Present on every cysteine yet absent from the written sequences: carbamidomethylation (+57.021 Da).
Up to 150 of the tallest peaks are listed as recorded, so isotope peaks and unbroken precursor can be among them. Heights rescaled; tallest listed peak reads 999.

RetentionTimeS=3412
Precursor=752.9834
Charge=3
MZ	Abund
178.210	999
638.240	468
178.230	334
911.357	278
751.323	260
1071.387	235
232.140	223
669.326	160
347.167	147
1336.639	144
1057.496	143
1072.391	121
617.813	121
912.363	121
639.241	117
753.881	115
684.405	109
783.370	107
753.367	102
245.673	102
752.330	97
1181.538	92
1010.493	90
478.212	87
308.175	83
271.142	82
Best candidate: VK[+114.0429]QLTDEEECCICMDGR
Est. probability: 99%
Alternative assignments: none in contention
Mods: a diglycine remnant of ubiquitin on K2
Chemical formula: C87H145N27O35S4
Theoretical neutral mass: 2255.9279 Da
Share of listed intensity explained: 46%
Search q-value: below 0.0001
From protein: RING finger protein 141 (RNF141, Q8WVD5)
Species: Homo sapiens
Precursor neutral mass: 2255.928 Da
Explained peaks: 232.140 = y2; 347.167 = y3; 478.212 = y4; 638.240 = y5; 639.241 = y5 13C; 684.405 = b5; 751.323 = y6; 752.330 = y6 13C; 911.357 = y7; 912.363 = y7 13C; 1071.387 = y8; 1072.391 = y8 13C

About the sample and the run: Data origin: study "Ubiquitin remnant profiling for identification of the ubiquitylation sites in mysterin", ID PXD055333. The sample material stems from Homo sapiens. Recorded for this sample: strain: HEK293T; material: cells; extract: K-ε-GG ubiquitin remnant peptide enrichment. Proteins were proteolysed with trypsin. Note that the data were acquired on Orbitrap Fusion Lumos with HCD fragmentation.